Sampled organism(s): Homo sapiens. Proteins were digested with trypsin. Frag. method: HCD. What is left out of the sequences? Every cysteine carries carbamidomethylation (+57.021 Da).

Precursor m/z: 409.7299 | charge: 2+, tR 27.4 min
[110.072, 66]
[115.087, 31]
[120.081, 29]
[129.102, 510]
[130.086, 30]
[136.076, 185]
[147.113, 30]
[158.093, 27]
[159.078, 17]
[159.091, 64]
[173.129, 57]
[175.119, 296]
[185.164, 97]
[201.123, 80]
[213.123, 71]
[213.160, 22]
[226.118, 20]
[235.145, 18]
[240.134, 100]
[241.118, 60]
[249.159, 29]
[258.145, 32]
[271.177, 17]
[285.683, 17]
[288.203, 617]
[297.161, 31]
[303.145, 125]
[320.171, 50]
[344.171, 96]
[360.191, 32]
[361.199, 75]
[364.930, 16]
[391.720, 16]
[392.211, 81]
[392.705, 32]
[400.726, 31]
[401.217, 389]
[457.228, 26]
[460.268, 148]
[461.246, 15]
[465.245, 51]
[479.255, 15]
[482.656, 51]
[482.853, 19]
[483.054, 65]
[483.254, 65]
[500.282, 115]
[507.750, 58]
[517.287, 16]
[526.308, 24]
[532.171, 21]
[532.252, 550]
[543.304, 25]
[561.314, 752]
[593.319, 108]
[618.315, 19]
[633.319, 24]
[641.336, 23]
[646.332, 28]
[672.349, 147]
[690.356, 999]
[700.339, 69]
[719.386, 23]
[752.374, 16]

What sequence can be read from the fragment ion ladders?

The precursor's neutral mass is 817.445 Da, given m/z 409.7299 and charge 2+.

y ladder, starting at 19.018 for water plus a proton, read from the C-terminus:
y1 175.119: +156.101 = R
y2 361.199: +186.080 = W
y3 460.268: +99.069 = V
y4 561.314: +101.046 = T
y5 690.356: +129.042 = E
The last y ion falls 128.10 short of MH+, which corresponds to K

Match: KETVWR, calculated mass 817.445 Da.

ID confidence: high
Fragment annotation: y(1)-NH3 158.093; imm(W) 159.091; TV-CO internal 173.129; y(1) 175.119; TV internal 201.123; b(2)-H2O 240.134; b(2)-NH3 241.118; b(2) 258.145; y(2)-NH3 344.171; y(2) 361.199; precursor-H2O^2+ 400.726; precursor-NH3^2+ 401.217; y(3) 460.268; y(4)-H2O 543.304; y(4) 561.314; y(5)-H2O 672.349; y(5) 690.356